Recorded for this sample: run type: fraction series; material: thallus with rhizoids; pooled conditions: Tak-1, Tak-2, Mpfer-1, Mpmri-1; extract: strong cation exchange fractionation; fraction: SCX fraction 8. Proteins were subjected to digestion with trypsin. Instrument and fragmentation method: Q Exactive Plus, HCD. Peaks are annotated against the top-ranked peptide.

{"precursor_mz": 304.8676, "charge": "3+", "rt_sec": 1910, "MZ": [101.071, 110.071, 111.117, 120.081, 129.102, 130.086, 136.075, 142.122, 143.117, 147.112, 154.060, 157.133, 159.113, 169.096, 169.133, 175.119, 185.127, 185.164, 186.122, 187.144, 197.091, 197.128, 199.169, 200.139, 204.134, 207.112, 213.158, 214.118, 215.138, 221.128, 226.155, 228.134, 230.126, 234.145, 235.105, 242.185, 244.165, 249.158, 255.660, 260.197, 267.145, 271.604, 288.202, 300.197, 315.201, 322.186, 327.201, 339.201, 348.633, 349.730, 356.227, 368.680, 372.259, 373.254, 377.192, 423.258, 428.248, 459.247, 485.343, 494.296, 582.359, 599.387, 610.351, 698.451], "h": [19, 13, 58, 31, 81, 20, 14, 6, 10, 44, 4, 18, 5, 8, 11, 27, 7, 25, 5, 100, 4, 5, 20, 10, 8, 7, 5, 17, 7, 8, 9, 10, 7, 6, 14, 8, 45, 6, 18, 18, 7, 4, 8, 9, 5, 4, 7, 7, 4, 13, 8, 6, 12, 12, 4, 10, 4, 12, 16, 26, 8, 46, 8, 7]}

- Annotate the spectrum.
  y1 +K at 147.112, y2 +P at 244.165, y3 +K at 372.259, y4 +L at 485.343, y5 +N at 599.387, y5++ at 300.197, y6 +V at 698.451, y6++ at 349.730, b2 +TI at 215.138, b4 +VN at 428.248, y1-H2O at 129.102, y1-NH3 at 130.086, y2-H2O at 226.155, y5-NH3 at 582.359, b2-H2O at 197.128, a2 at 187.144, int(IVN) at 327.201, int(NLK) at 356.227

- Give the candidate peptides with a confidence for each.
  TIVNLKPK, 99%

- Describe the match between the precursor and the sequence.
  Calculated m/z 304.8674 implies an error of +0.6 ppm.

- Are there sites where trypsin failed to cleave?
  There are none.